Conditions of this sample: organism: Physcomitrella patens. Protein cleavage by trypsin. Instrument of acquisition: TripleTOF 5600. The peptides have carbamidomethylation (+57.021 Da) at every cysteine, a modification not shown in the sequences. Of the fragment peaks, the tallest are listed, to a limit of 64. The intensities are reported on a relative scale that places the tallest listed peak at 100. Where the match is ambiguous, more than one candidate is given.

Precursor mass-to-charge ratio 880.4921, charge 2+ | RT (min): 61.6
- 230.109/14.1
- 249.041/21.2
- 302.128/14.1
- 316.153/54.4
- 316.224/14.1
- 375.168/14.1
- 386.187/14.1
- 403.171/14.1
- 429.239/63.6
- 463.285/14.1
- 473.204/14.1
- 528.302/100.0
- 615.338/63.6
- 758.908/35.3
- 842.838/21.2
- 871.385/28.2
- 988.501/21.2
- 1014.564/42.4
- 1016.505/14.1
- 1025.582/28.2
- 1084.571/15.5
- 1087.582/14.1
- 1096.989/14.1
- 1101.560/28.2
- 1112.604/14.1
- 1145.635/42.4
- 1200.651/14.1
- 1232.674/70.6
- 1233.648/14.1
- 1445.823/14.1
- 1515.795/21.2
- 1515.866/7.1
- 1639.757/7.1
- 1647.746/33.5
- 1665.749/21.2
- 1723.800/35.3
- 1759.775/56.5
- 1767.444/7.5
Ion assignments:
| m/z | ion |
|---|---|
| 316.224 | y3 |
| 463.285 | y4 |
| 1145.635 | y11 |
| 1232.674 | y12 |
| 316.153 | b3 |
| 429.239 | b4 |
| 528.302 | b5 |
| 615.338 | b6 |
| 1025.582 | b10 |
| 1112.604 | b11 |
| 1515.795 | b15 |
Best hit: SDIIVSPSILSANFAIL (almost certain)
Modifications: none
Chemical formula: C81H134N18O25
Bond coverage: 9 of 16
Precursor neutral mass: 1758.970 Da
Peptide ends: one end was not made by the enzyme